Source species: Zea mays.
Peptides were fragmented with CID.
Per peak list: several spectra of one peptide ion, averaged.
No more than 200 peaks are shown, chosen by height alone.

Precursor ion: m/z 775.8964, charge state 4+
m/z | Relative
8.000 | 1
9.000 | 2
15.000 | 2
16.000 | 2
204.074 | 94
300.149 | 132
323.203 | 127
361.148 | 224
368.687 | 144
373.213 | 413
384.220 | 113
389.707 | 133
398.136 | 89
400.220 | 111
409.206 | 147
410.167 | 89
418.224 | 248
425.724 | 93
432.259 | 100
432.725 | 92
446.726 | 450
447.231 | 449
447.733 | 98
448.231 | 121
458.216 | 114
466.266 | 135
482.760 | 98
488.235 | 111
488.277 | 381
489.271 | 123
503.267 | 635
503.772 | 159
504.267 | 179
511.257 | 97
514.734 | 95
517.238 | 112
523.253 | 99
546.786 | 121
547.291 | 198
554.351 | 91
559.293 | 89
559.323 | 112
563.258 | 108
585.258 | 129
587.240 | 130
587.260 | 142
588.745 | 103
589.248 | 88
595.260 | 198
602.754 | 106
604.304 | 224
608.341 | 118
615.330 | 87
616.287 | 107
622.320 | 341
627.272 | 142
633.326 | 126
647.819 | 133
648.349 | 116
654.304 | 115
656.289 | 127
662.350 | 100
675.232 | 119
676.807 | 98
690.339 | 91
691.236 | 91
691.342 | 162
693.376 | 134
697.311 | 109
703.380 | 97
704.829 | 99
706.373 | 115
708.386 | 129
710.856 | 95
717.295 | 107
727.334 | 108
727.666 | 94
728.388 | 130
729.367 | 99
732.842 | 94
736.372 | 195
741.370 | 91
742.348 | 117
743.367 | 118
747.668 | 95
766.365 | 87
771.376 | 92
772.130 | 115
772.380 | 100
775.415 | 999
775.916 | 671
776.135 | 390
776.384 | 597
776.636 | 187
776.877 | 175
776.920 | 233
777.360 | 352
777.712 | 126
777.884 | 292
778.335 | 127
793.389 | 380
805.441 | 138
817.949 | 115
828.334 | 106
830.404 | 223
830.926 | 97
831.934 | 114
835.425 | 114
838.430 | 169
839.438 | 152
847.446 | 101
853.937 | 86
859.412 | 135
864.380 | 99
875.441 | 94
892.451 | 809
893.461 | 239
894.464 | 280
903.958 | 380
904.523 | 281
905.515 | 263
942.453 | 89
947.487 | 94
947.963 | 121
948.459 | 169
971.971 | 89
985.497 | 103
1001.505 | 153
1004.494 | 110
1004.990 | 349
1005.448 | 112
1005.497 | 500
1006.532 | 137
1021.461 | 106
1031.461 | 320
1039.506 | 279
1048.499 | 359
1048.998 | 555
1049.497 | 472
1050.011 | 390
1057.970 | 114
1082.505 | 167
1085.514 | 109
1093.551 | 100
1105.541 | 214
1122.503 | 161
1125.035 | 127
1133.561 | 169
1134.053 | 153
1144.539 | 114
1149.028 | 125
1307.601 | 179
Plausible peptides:
1. KQHEVNVGISN[Deamidated]SFGFGGHNSVVVFAPFKP	high, 95%
PTMs: deamidation on N11; Monoisotopic mass: 3099.5567 Da; Matched intensity: 44%; Bond coverage: 17 of 28; Residues the ladder does not order: K1-E4, G14-F15, H18-V21, P26-P29
Fragment assignments: 892.451 b8, 503.267 b9(2+), 1048.998 y20(2+) M+1, 1005.497 b9, 1049.497 y20(2+) M+2, 446.726 b8(2+), 447.231 b8(2+) M+1, 373.213 y3-H2O, 1050.011 y20(2+) M+3, 488.277 y4, 793.389 y15-NH3(2+), 903.958 y17(2+), 1048.499 y20(2+), 1004.990 y19(2+), 622.320 b5, 904.523 y8, 1039.506 y20-H2O(2+), 905.515 y8 M+1, 418.224 b7(2+), 893.461 b8 M+1, 604.304 b11(2+), 830.404 y16(2+), 736.372 b6, 504.267 b9(2+) M+2, 1133.561 y22(2+), 691.342 y13-NH3(2+), 503.772 b9(2+) M+1, 1134.053 y22(2+) M+1, 409.206 b7-H2O(2+), 368.687 b6(2+), 587.260 b17(3+), 805.441 y7, 647.819 b12(2+), 728.388 y14(2+), 1125.035 y22-NH3(2+), 546.786 b10(2+), 706.373 y6, 835.425 b7, 384.220 internal NVGI, 559.323 y5, 400.220 internal NSVV, 662.350 y12-H2O(2+), 523.253 b4, 447.733 b8(2+) M+2, 875.441 b8-NH3, 947.487 y18(2+), 771.376 precursor-H2O(4+), 741.370 b14-NH3(2+)